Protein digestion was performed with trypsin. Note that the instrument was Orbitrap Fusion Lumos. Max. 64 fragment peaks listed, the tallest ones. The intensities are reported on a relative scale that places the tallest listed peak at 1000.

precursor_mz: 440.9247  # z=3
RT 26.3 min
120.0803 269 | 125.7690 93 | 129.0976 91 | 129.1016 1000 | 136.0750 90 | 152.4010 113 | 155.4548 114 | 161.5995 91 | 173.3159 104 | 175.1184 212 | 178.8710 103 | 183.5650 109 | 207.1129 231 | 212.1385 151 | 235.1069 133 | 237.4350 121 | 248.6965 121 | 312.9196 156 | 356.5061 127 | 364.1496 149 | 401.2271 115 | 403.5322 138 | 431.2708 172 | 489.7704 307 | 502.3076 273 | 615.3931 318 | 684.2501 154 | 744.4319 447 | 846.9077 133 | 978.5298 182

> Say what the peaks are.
[(175.12, "y1 +R"), (431.27, "y3 +QK"), (502.31, "y4 +A"), (615.39, "y5 +L"), (744.43, "y6 +E"), (978.53, "y8 +SF"), (489.77, "y8²⁺"), (212.14, "b2-H2O"), (401.23, "b7-H2O²⁺"), (207.11, "int SF-CO"), (235.11, "int SF"), (364.15, "int SFE"), (120.08, "immonium F")]

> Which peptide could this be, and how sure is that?
TKLSFELAQKR
Est. probability: 98%

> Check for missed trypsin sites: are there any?
Cleavage was missed after K2 and K10, for a total of 2.

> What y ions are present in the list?
y1, y3, y4, y5, y6 and y8.

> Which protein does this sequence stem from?
Aspartate carbamoyltransferase catalytic subunit (pyrB, A5FB79), residues 60 to 70.